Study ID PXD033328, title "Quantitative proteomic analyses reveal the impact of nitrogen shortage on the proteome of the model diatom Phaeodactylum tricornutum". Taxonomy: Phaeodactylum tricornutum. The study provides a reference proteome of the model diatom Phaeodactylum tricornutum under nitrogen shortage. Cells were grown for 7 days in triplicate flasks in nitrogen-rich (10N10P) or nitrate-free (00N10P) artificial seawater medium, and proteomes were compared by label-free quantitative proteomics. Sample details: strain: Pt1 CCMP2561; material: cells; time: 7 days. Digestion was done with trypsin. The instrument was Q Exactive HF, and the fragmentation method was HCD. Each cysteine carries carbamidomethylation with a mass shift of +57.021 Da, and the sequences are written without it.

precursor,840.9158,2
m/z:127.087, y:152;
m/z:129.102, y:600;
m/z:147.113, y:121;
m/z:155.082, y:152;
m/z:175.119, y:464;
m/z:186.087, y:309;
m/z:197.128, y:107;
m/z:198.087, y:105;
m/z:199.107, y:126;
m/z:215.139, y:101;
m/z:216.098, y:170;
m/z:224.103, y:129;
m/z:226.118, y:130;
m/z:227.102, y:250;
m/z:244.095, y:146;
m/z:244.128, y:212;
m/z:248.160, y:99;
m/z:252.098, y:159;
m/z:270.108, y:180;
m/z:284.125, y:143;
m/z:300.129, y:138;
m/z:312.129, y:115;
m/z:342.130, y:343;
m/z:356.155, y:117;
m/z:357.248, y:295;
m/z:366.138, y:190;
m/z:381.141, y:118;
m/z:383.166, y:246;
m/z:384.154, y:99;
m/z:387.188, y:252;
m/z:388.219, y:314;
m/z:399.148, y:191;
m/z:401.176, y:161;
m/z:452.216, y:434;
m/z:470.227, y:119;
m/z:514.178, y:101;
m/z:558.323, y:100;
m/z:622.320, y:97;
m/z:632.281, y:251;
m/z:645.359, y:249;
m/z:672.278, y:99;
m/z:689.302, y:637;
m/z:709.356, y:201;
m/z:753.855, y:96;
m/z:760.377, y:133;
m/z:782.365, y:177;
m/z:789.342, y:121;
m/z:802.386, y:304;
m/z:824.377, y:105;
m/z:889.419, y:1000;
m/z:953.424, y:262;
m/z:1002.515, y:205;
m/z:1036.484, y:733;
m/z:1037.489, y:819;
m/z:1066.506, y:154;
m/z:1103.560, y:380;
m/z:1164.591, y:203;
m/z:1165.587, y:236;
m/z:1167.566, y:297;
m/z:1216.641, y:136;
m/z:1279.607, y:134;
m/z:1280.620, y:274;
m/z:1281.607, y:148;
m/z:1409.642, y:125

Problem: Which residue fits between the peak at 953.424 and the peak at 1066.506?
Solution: The spacing of 113.082 matches leucine or isoleucine (L/I), whose residue mass is 113.084.

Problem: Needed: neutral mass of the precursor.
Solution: Subtract 1.00728 from the m/z and multiply the result by 2: 1679.817 Da.

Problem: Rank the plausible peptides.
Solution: ANNTLTIEDSGIGM(+15.99)TK
Reliability: 90%
Close rivals: none close

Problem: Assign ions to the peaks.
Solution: 129.102: y1-H2O | 147.113: y1 | 186.087: b2 | 248.160: y2 | 300.129: b3 | 383.166: b4-H2O | 384.154: b4-NH3 | 388.219: y4-CH4SO | 401.176: b4 | 452.216: y4 | 558.323: y6-CH4SO | 622.320: y6 | 645.359: y7-CH4SO | 709.356: y7 | 760.377: y8-CH4SO | 824.377: y8 | 953.424: y9 | 1002.515: y10-CH4SO | 1066.506: y10 | 1103.560: y11-CH4SO | 1167.566: y11 | 1216.641: y12-CH4SO | 1280.620: y12
Probably mixed in: DGPEDKFSLGPCAER/2 at m/z 839.38, with 175.119: y1 | 270.108: b3 | 399.148: b4 | 514.178: b5 | 632.281: y5 | 689.302: y6 | 789.342: b7 | 802.386: y7 | 889.419: y8 | 1036.484: y9 | 1279.607: y11